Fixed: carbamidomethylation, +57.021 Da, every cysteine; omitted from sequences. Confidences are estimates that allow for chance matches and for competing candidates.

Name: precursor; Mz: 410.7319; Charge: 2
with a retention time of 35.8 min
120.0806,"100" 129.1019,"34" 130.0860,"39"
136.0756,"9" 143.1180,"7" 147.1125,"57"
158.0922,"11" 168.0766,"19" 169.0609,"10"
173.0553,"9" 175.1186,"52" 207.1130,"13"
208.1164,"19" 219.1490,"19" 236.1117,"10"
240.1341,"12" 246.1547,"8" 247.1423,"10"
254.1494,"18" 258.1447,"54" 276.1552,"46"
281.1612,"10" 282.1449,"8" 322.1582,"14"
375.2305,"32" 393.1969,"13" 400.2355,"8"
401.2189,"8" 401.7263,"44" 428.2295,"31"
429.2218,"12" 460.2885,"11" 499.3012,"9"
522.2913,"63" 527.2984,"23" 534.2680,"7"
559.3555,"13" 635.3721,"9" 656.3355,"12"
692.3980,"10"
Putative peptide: QGIFVEK - 99%
Modified residues: none; Molecular formula: C38H61N9O11; Calculated monoisotopic mass: 819.4491 Da; Error: +0.2 ppm; Cleavages seen: 5 of 6; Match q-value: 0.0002; Observed mass: 819.449 Da; Residues whose order the peaks leave open: F4-V5
Labelled peaks:
mz,ion
147.1125,y(1)
276.1552,y(2)
522.2913,y(4)
635.3721,y(5)
692.3980,y(6)
129.1019,y(1)-18
130.0860,y(1)-17
258.1447,y(2)-18
168.0766,b(2)-18
169.0609,b(2)-17
281.1612,b(3)-18
282.1449,b(3)-17
428.2295,b(4)-18
527.2984,b(5)-18
656.3355,b(6)-18
158.0922,a(2)
401.7263,p-18(2+)
219.1490,internal FV-28
247.1423,internal FV
120.0806,imm F

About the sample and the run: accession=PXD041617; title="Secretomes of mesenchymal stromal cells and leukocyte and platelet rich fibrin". Sample source (organism): Homo sapiens. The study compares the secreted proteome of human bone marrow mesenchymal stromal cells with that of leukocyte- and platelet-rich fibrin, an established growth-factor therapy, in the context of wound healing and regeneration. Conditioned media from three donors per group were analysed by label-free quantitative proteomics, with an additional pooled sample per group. Recorded for this sample: material: L-PRF conditioned medium; extract: conditioned medium, 3 kDa ultrafiltration. Enzymatic digestion was performed using trypsin. Measured on LTQ Orbitrap Elite (HCD).